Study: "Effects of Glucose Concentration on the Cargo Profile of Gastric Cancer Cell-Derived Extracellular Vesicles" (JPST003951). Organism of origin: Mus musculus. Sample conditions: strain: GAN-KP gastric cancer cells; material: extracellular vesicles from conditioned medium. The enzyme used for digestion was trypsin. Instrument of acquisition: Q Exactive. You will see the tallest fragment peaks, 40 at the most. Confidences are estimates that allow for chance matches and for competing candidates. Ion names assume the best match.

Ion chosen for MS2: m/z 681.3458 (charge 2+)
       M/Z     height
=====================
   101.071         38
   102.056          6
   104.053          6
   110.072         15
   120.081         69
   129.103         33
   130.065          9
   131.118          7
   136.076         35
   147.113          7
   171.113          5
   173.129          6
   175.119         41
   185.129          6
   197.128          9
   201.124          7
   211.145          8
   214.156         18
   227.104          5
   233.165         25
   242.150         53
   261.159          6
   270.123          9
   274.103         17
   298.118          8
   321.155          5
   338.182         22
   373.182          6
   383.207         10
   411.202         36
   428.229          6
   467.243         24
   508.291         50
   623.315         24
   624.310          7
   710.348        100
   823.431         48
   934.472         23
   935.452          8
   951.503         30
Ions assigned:
101.071  Q immonium
136.076  Y immonium
171.113  internal-AV
173.129  internal-IS-CO
175.119  y1+
201.124  internal-IS
214.156  internal-IQ-CO
242.150  internal-IQ
270.123  a2+
274.103  internal-SDA
298.118  b2+
321.155  y2-NH3+
338.182  y2+
383.207  a3+
411.202  b3+
428.229  internal-WIQ
467.243  y8-H2O++
508.291  y4+
623.315  y5+
710.348  y6+
823.431  y7+
934.472  y8-NH3+
Peptide: (pyro)-QWIQISDAVYR 0.99
Mods: cyclisation to pyroglutamate on the N-terminus; Formula: C63H92N16O18; Theoretical neutral mass: 1360.6776 Da; Precursor error: -0.4 ppm; Share of listed intensity explained: 69%; Bond coverage: 8 of 10; Protein match: Protein Niban 2 (Niban2, Q8R1F1); Observed mass: 1360.677 Da; Residues whose order the peaks leave open: Q1-W2, A8-V9